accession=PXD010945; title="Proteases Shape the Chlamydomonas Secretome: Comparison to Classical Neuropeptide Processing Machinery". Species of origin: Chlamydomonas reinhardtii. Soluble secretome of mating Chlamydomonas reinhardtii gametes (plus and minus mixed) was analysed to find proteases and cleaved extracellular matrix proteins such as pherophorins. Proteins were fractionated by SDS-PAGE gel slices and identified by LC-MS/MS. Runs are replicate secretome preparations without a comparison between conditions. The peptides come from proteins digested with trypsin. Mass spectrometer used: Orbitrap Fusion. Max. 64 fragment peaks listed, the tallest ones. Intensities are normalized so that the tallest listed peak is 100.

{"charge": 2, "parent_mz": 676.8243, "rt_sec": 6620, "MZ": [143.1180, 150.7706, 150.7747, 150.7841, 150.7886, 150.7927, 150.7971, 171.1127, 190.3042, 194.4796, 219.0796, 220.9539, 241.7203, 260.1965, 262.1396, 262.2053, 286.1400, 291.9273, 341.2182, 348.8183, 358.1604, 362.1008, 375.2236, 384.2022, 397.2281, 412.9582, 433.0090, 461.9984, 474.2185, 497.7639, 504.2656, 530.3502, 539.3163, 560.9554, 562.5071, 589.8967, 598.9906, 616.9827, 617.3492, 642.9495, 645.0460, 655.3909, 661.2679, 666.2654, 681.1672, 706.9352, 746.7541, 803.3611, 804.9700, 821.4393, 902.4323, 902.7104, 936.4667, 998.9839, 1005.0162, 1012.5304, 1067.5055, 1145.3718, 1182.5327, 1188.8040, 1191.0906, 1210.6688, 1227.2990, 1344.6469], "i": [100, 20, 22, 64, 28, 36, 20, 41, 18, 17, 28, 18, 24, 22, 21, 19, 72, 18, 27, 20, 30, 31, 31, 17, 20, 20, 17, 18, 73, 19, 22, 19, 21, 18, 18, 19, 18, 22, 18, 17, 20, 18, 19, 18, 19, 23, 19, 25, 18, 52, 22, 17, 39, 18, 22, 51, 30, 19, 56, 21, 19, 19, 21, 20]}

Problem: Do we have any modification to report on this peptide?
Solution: None.

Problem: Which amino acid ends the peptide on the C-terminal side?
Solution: K, lysine.

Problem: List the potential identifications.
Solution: GLDMDGFLEDIK 99%

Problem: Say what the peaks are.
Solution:
m/z 143.1180: a2
m/z 171.1127: b2
m/z 260.1965: y2
m/z 286.1400: b3
m/z 358.1604: internal LED
m/z 362.1008: internal DMD
m/z 375.2236: y3
m/z 504.2656: y4
m/z 617.3492: y5
m/z 821.4393: y7
m/z 936.4667: y8
m/z 1067.5055: y9
m/z 1182.5327: y10